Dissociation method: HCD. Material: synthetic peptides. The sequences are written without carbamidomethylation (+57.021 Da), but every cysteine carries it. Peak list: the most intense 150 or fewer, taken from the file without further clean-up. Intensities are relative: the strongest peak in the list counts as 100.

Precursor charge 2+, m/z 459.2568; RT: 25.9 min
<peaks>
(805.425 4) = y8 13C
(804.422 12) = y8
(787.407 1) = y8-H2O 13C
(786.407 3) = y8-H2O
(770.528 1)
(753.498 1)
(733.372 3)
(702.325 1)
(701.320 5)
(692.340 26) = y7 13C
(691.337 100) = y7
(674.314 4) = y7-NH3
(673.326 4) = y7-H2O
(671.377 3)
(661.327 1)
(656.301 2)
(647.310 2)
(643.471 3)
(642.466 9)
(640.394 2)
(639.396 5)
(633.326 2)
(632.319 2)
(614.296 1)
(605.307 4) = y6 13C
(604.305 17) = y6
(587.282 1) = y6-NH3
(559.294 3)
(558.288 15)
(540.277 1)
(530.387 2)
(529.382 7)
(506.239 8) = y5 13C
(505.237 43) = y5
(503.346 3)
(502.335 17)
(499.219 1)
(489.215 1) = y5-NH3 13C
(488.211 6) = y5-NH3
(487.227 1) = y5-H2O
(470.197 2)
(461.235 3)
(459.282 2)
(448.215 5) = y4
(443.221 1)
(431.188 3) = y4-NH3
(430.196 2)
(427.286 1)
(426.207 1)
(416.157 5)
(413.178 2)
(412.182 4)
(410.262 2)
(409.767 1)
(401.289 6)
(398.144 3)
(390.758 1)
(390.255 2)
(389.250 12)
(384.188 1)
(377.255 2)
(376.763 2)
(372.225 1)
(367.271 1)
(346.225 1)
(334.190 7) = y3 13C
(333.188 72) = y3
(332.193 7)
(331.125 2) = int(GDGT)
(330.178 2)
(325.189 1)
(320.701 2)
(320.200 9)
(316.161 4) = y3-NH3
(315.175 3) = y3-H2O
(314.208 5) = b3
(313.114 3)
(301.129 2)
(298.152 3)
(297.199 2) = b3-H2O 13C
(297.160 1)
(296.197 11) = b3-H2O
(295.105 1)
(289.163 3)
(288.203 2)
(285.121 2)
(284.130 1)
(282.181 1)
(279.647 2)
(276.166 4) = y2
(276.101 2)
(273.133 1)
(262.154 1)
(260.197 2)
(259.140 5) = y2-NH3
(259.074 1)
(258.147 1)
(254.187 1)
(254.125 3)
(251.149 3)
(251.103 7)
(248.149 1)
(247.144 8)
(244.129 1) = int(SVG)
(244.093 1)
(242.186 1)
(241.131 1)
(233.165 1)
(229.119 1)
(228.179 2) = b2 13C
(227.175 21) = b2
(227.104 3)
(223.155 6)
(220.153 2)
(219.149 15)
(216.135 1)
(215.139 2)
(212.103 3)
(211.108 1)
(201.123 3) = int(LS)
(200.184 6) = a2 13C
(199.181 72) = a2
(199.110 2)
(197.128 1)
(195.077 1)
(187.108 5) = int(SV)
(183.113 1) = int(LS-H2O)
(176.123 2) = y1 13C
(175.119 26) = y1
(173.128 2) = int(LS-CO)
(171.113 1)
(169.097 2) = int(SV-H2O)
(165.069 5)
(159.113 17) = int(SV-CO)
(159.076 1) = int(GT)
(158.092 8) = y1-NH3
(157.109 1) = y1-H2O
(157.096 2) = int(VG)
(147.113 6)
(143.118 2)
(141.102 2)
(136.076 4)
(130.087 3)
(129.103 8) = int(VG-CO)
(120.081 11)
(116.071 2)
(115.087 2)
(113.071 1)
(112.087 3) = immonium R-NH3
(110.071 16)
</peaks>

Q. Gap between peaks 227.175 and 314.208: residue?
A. They sit 87.033 apart, and that matches serine (S) (residue mass 87.032).

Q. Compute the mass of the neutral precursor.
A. From (m/z − 1.00728) × 2 we get 916.499 Da.

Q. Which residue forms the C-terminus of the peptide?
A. Residue: arginine (R).

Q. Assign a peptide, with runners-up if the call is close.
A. LLSVGDGTR
Probability: 99%

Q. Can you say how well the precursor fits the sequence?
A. theoretical_mz=459.2562; error=+1.4 ppm.

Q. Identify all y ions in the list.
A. y1, y2, y3, y4, y5, y6, y7 and y8.

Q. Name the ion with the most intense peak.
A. m/z 691.337 is assigned as y7, that is, the last 7 residues (SVGDGTR), charge 1+.